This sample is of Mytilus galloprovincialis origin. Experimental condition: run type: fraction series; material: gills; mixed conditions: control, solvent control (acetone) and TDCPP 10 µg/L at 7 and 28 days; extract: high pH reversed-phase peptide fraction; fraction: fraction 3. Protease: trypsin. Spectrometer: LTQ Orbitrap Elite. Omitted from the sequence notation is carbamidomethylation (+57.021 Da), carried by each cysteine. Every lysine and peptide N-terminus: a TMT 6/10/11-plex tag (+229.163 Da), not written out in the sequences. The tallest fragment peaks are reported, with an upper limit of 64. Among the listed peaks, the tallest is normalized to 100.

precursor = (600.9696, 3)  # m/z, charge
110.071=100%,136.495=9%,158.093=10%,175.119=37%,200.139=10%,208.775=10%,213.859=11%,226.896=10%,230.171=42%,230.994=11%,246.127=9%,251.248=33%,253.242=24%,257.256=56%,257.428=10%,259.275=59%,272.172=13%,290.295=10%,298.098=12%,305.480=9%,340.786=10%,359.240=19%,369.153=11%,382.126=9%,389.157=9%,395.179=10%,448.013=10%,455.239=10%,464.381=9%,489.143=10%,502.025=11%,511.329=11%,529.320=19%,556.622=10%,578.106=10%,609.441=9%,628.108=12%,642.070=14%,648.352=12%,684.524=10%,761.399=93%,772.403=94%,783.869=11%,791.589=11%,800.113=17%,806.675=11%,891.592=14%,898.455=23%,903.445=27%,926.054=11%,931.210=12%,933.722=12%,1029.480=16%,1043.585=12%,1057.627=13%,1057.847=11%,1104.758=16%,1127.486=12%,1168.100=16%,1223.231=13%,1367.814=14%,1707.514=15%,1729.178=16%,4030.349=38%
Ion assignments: 110.071 = Imm-H, 158.093 = y1-NH3, 175.119 = y1, 230.171 = cleaved tag, 359.240 = y3, 529.320 = b3, 761.399 = y6, 772.403 = b5, 898.455 = y7, 903.445 = b6, 1127.486 = y9-NH3
Candidate: ALDQDMHCIEALR
How sure: 99%
Mods: only the fixed ones | Theoretical neutral mass: 1799.8861 Da | Explained intensity: 38% | Bond coverage: 6 of 12 | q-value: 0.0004 | Protein's organism: Mytilus galloprovincialis | Residues whose order the peaks leave open: A1-D3, Q4-D5, C8-E10, A11-L12